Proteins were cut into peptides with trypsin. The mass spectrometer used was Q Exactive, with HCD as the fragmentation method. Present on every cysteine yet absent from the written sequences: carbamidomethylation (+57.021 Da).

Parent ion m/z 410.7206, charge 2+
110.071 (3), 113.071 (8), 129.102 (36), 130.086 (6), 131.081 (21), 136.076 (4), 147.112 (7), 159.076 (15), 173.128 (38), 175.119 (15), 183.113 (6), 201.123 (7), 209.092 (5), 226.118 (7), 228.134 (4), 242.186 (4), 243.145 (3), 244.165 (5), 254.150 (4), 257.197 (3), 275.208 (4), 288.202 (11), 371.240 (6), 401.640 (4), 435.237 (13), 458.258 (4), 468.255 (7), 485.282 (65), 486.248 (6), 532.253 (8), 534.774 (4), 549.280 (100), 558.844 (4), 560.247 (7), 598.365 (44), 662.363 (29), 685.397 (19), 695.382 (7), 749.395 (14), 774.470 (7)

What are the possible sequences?
ASINM[+15.9949]LR
Estimated confidence: 99%

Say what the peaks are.
131.081 → a2
159.076 → b2
173.128 → int SI-CO
175.119 → y1
183.113 → int SI-H2O
201.123 → int SI
228.134 → int IN
244.165 → a3
254.150 → b3-H2O
288.202 → y2
371.240 → y3-CH4SO
435.237 → y3
485.282 → y4-CH4SO
532.253 → y4-NH3
549.280 → y4
598.365 → y5-CH4SO
662.363 → y5
685.397 → y6-CH4SO
749.395 → y6